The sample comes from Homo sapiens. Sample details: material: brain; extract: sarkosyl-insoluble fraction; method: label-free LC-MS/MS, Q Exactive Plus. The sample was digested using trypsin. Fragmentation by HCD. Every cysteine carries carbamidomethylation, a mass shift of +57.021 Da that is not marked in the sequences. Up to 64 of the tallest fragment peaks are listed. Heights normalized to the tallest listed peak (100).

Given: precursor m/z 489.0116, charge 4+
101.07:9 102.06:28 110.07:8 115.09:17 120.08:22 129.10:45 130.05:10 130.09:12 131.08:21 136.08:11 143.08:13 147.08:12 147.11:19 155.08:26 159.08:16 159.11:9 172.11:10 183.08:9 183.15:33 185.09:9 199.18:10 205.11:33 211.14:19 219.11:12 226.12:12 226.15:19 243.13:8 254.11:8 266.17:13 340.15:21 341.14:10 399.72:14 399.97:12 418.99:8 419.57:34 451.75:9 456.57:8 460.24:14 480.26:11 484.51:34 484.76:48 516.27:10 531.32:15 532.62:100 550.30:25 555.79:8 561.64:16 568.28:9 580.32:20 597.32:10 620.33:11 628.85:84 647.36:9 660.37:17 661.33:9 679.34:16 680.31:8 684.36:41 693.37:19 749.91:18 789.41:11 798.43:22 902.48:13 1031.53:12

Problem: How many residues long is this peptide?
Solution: 17 residues long.

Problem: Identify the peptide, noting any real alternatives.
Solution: QAASPLEPKELEELRDK
Certainty: firm
Could also be: none close

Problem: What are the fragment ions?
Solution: 147.11 [y1+ +K]; 531.32 [y4+ +LRD]; 266.17 [y4++]; 660.37 [y5+ +E]; 789.41 [y6+ +E]; 902.48 [y7+ +L]; 451.75 [y7++]; 1031.53 [y8+ +E]; 516.27 [y8++]; 580.32 [y9++ +K]; 628.85 [y10++ +P]; 419.57 [y10+++]; 693.37 [y11++ +E]; 749.91 [y12++ +L]; 798.43 [y13++ +P]; 532.62 [y13+++]; 561.64 [y14+++ +S]; 129.10 [y1-H2O+]; 130.09 [y1-NH3+]; 620.33 [y10-NH3++]; 684.36 [y11-H2O++]; 183.08 [b2-NH3+]; 254.11 [b3-NH3+]; 341.14 [b4-NH3+]; 550.30 [b6-H2O+]; 679.34 [b7-H2O+]; 101.07 [a1+]; 172.11 [a2+]; 484.51 [parent-H2O++++]; 484.76 [parent-NH3++++]; 115.09 [int(AA-CO)]; 131.08 [int(AS-CO)]; 143.08 [int(AA)]; 159.08 [int(AS)]; 183.15 [int(PL-CO)]; 185.09 [int(SP)]; 211.14 [int(PL)]; 226.15 [int(PK)]; 243.13 [int(LE)]; 102.06 [imm. E]

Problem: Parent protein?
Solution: Nuclear mitotic apparatus protein 1 (NUMA1, Q14980), residues 268 to 284.

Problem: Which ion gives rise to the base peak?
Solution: You are looking at y13+++ at m/z 532.62, which corresponds to the last 13 residues (PLEPKELEELRDK), charge 3+.

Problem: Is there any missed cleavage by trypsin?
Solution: Count: 2. Location: after K9 and R15.